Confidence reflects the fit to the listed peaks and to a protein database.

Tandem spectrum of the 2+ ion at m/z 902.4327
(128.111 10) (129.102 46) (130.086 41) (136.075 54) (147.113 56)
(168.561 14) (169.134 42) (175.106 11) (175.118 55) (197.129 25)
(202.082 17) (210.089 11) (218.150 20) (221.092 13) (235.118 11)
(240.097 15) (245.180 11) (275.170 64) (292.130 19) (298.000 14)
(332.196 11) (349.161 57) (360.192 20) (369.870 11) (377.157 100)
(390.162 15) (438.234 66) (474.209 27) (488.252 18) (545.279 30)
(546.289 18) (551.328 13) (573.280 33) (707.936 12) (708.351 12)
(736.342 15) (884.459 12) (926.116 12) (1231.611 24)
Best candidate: [Gln->pyro-Glu]-QQHPVYQTSNSIYGAK
Confidence in the match: 99%
Calculated monoisotopic mass: 1802.8588 Da
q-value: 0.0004
Taxon: Chlamydomonas reinhardtii
Precursor neutral mass: 1802.851 Da
Assigned peaks: {"377.157": "b(3)", "438.234": "y(4)", "275.170": "y(3)", "349.161": "a(3)", "147.113": "y(1)", "136.075": "Imm-Y", "129.102": "y(1)-H2O", "169.134": "int(PV-CO)", "130.086": "y(1)-NH3", "573.280": "b(5)", "545.279": "a(5)", "474.209": "b(4)", "197.129": "int(PV)", "360.192": "int(PVY)", "218.150": "y(2)", "292.130": "int(YQ)", "488.252": "int(PVYQ)", "202.082": "int(SN)", "736.342": "b(6)", "390.162": "int(TSNS)", "240.097": "b(2)", "221.092": "int(YG)", "235.118": "int(HP)"}

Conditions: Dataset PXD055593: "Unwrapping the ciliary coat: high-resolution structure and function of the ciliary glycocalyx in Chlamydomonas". Source species: Chlamydomonas reinhardtii. The study characterises the ciliary glycocalyx of Chlamydomonas reinhardtii, whose main component is the mucin-like glycoprotein FMG1B, using cryo-EM, cryo-ET and proteomics, and compares wild type with fmg1b and fmg1a-fmg1b mutants. The runs deposited here are in-source CID LC-MS/MS analyses of isolated cilia from the wild-type strain, used to identify N-glycosites of FMG1B. Sample details: strain: M32; genotype: wild type; material: isolated cilia. Digestion was done with trypsin. Note that the data were acquired on Q Exactive HF with HCD fragmentation.